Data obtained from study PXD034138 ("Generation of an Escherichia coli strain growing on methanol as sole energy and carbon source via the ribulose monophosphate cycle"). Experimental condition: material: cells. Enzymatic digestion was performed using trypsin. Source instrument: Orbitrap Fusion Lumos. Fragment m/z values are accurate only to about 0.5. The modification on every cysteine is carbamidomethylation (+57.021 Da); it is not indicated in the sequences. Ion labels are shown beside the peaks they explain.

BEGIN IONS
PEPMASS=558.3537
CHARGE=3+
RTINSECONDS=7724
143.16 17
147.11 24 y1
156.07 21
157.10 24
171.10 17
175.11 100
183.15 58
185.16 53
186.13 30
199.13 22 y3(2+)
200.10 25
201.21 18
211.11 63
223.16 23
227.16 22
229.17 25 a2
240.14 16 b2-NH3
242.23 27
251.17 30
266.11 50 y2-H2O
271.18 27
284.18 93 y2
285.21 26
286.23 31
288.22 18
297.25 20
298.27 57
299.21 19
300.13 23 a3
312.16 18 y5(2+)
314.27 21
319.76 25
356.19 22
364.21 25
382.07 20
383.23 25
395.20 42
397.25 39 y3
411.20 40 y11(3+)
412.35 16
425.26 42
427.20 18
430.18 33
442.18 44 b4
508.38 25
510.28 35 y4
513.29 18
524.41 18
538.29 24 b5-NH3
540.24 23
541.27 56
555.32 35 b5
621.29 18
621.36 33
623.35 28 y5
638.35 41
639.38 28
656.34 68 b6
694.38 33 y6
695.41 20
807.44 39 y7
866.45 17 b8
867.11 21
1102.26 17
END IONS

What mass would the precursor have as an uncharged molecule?
Mass (neutral) 1672.039 Da, computed as (m/z − 1.00728) × 3.

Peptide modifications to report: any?
No, none to report.

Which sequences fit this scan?
#1 KQANLTPLLAILLHK - 99%

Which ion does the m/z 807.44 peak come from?
The ion y7 accounts for m/z 807.44: the last 7 residues (LAILLHK), charge 1+.